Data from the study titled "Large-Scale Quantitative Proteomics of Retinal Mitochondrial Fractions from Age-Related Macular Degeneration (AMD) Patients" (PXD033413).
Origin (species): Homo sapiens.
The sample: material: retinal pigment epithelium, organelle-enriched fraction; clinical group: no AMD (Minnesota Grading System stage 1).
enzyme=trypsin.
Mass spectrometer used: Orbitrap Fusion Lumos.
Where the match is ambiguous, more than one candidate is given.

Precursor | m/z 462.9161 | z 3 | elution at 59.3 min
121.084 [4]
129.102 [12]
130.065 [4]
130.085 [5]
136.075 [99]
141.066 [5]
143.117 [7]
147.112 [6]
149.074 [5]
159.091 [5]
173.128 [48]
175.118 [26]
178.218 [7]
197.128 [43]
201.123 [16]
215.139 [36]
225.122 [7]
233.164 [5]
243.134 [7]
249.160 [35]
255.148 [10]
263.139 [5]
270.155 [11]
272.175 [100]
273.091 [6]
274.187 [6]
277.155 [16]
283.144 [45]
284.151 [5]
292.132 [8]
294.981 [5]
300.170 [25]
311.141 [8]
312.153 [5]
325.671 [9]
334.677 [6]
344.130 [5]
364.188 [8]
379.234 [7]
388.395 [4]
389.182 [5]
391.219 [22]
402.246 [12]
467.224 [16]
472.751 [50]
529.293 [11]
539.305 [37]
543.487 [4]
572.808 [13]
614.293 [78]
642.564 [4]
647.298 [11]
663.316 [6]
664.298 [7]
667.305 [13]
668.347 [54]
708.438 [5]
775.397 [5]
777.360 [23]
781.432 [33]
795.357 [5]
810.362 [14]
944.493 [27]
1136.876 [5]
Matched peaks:
175.118: y1 +R
274.187: y2 +V
402.246: y3 +Q
539.305: y4 +H
270.155: y4++
668.347: y5 +E
334.677: y5++
781.432: y6 +L
391.219: y6++
944.493: y7 +Y
472.751: y7++
529.293: y8++ +L
572.808: y9++ +S
243.134: b2 +EL
325.671: y5-H2O++
225.122: b2-H2O
312.153: b3-H2O
215.139: a2
173.128: internal LS-CO
201.123: internal LS
249.160: internal LY-CO
277.155: internal LY
364.188: internal SLY
136.075: immonium Y
Top candidate: ELSLYLEHQVR (confident)
Mods: none | Molecular formula: C62H99N17O19 | Monoisotopic mass: 1385.7303 Da | Precursor error: -2.8 ppm | Protein match: Phospholipase ABHD3 (ABHD3, Q8WU67) | Measured neutral mass: 1385.726 Da